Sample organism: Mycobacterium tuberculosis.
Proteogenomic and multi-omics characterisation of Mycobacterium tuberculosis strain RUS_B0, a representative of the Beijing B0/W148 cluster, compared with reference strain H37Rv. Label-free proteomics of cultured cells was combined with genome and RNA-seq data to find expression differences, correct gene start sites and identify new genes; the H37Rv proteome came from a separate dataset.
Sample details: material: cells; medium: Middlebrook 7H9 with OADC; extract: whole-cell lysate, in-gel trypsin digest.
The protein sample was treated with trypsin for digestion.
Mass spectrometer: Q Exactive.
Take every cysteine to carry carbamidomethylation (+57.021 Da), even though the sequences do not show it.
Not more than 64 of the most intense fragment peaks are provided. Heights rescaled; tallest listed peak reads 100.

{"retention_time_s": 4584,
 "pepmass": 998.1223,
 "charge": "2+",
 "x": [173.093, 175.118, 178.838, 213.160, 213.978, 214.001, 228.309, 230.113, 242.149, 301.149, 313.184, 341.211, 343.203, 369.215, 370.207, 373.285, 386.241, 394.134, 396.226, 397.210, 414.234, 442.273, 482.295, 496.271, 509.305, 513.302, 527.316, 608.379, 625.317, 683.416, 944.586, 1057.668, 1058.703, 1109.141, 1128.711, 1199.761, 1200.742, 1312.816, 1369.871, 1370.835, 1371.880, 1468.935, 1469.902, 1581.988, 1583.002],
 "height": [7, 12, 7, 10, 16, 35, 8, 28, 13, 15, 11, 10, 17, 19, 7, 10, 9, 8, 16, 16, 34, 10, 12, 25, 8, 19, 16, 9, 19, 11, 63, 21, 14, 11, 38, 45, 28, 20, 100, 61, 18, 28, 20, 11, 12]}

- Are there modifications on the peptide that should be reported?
  Negative.

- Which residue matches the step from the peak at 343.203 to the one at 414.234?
  gap=71.031; residue=alanine (A); residue mass=71.037

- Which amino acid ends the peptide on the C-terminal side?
  R (arginine).

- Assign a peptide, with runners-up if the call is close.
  {"IATGALVGLAALPVVFTLLR": "high, 98%"}

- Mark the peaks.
  173.093 → internal AT
175.118 → y1
213.160 → internal LV
230.113 → internal ATG
242.149 → internal GAL
301.149 → internal ATGA
313.184 → internal GLAA
343.203 → b4
386.241 → a5
396.226 → b5-H2O
414.234 → b5
509.305 → b6-H2O
527.316 → b6
608.379 → b7-H2O
683.416 → b8
944.586 → y8
1057.668 → y9
1128.711 → y10
1199.761 → y11
1312.816 → y12
1369.871 → y13
1468.935 → y14
1581.988 → y15
1583.002 → y15 iso1

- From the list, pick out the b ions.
  b4, b5, b6 and b8.

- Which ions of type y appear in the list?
  y1, y8, y9, y10, y11, y12, y13, y14 and y15.